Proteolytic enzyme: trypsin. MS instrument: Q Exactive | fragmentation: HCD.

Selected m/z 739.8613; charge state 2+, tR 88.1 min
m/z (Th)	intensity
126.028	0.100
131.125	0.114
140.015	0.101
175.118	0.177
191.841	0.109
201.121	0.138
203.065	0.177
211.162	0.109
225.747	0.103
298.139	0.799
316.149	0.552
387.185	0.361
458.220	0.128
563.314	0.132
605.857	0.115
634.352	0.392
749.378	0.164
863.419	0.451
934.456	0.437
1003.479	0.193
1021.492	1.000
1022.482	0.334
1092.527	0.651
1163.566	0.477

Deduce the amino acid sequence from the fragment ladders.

A precursor at m/z 739.8613 with charge 2+ means a neutral mass of 1477.708 Da.

Take water plus a proton (19.018) as the start and read the y series from the C-terminus:
y1 175.118: +156.100 = R
y? 563.314: +388.196 = a gap of unknown composition
y? 634.352: +71.038 = A
y? 749.378: +115.026 = D
y? 863.419: +114.041 = N
y? 934.456: +71.037 = A
y? 1021.492: +87.036 = S
y? 1092.527: +71.035 = A
y? 1163.566: +71.039 = A
Interval from the last y ion to the full peptide (MH+): 315.15 = a gap of unknown composition

b ions: N-terminus first, starting mass one proton (1.007):
b2 203.065: +202.058 = perhaps A + M, or D + S (order unknown)
b3 316.149: +113.084 = L/I
b4 387.185: +71.036 = A
b5 458.220: +71.035 = A

Putting the steps together: [202.058 Da]LAASANDA[388.196 Da]R. This is not a full sequence. Mass does not tell L from I, so L stands for either.

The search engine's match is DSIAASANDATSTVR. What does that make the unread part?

202.058 Da is DS, whose residues add up to 202.059.
388.196 Da is TSTV, whose residues add up to 388.196.
The whole peptide comes to 1477.701 Da, against 1477.708 measured.

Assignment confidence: almost certain, 99%
Marked peaks: y1 at 175.118, internal SI at 201.121, b2 at 203.065, b3-H2O at 298.139, b3 at 316.149, b4 at 387.185, b5 at 458.220, y5 at 563.314, y6 at 634.352, y7 at 749.378, y8 at 863.419, y9 at 934.456, y10-H2O at 1003.479, y10 at 1021.492, y11 at 1092.527, y12 at 1163.566